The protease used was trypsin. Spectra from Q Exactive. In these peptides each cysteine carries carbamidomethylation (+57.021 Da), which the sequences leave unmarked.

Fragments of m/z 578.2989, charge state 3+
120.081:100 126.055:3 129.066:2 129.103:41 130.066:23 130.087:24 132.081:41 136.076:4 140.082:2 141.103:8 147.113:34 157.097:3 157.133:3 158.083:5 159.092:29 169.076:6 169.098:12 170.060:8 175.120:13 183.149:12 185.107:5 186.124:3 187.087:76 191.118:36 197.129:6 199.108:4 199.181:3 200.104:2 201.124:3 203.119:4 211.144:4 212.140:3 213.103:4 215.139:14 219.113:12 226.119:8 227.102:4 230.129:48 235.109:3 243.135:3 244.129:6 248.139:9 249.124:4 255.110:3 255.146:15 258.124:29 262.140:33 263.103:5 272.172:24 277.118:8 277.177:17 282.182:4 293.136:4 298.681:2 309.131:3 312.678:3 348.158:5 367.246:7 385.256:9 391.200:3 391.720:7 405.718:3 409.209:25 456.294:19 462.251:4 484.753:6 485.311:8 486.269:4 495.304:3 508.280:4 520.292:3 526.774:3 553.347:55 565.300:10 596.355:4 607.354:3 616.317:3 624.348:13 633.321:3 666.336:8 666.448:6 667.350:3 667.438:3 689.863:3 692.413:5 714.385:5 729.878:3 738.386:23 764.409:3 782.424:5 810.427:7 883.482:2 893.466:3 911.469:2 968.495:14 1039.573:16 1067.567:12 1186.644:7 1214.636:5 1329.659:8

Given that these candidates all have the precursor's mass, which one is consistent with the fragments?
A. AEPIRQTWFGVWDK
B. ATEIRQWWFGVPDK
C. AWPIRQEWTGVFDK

C.

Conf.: 98%
Fragment assignments: y1 147.11, y2 262.14, y3 409.21, y4 508.28, y5 565.30, y10 2+ 633.32, y11 2+ 689.86, y12 2+ 738.39, b2 258.12, y1-H2O 129.10, y1-NH3 130.09, y2-H2O 244.13, y3-H2O 391.20, y12-NH3 2+ 729.88, a2 230.13, int PIR 367.25, int PIRQ 495.30, int PIRQE 624.35, int PIRQEW 810.43, F immonium 120.08, W immonium 159.09